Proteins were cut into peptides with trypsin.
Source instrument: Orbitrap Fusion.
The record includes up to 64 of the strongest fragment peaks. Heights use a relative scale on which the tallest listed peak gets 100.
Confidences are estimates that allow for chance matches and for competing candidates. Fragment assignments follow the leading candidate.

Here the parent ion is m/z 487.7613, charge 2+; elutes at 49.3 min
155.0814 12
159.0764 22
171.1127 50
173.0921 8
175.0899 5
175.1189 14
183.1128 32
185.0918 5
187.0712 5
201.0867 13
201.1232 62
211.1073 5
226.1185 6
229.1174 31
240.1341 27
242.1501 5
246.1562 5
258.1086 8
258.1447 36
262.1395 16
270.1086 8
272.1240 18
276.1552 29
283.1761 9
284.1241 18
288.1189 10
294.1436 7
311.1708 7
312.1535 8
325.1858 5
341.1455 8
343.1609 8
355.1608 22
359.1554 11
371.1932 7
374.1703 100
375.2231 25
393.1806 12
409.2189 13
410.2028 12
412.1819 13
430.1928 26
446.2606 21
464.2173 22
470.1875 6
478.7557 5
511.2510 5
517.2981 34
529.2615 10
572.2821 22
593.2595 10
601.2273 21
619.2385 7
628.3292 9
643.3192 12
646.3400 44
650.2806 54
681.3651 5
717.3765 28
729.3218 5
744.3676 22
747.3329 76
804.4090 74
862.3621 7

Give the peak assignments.
y8 = 804.4090, b2 = 171.1127, y6 = 646.3400, b3 = 258.1447, y5 = 517.2981, y2 = 276.1552, y7 = 717.3765, b3-H2O = 240.1341, y3 = 375.2231, y4 = 446.2606, internal AEA = 272.1240, internal SAEA = 359.1554, internal SAE = 288.1189, b6 = 529.2615, y6-H2O = 628.3292, internal SAE-H2O = 270.1086, internal AEAA = 343.1609, internal EAAV = 371.1932, b4-H2O = 311.1708, internal AAV = 242.1501, b6-H2O = 511.2510, p-H2O²⁺ = 478.7557

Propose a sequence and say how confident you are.
GLSAEAAVEK
P(correct): 0.99
Further peaks fit a co-eluting peptide: IDPGEAMDK, charge 2, m/z 488.23; its peaks: b2 = 229.1174, y2 = 262.1395, y3 = 393.1806, y4 = 464.2173, y5 = 593.2595, y6 = 650.2806, y7 = 747.3329, y8 = 862.3621